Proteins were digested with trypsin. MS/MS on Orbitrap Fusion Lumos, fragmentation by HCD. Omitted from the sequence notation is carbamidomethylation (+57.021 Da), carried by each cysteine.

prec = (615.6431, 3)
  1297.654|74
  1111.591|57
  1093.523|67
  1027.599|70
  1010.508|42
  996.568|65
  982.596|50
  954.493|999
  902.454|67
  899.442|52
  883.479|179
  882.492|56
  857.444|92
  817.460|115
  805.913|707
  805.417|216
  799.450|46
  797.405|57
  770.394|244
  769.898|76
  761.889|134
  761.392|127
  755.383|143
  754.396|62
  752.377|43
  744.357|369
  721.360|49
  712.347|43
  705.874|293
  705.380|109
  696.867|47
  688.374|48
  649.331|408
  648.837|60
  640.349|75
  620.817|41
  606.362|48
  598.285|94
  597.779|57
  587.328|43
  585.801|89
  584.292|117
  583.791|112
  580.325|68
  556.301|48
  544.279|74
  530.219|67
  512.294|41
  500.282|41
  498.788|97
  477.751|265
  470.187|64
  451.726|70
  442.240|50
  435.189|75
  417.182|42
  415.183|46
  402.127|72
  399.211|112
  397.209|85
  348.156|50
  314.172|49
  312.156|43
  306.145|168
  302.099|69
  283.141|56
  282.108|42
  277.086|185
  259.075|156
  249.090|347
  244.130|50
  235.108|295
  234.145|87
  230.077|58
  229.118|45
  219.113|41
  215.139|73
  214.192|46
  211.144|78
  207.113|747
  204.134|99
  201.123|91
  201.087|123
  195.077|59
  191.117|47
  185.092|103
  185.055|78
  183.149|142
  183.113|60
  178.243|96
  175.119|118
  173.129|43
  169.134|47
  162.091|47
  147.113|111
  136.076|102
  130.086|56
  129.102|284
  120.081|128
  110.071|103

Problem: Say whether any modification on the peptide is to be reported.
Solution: Yes. On the peptide: deamidation on N11.

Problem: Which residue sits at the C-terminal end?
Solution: Arginine, written R.

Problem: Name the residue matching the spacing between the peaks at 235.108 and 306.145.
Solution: Between the peaks lies a gap of 71.037, matching alanine (A), for which the residue mass is 71.037.

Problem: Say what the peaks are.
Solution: 110.071 is H immonium, 120.081 is F immonium, 175.119 is y1, 207.113 is a2, 235.108 is b2, 302.099 is internal-GED, 306.145 is b3, 314.172 is internal-AEL, 348.156 is internal-FAE, 399.211 is y3, 415.183 is internal-LGED, 417.182 is b4-H2O, 435.189 is b4, 442.240 is y7 2+, 498.788 is y8 2+, 512.294 is y4, 556.301 is y9 2+, 620.817 is y10 2+, 640.349 is y5, 649.331 is y11 2+, 696.867 is y12-H2O 2+, 705.874 is y12 2+, 755.383 is y6, 761.392 is y13-H2O 2+, 761.889 is y13-NH3 2+, 770.394 is y13 2+, 797.405 is y14-NH3 2+, 805.913 is y14 2+, 883.479 is y7, 996.568 is y8, 1111.591 is y9, 1297.654 is y11

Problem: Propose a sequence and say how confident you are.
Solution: SFAELGEDIKN(+0.98)QISHR (95%)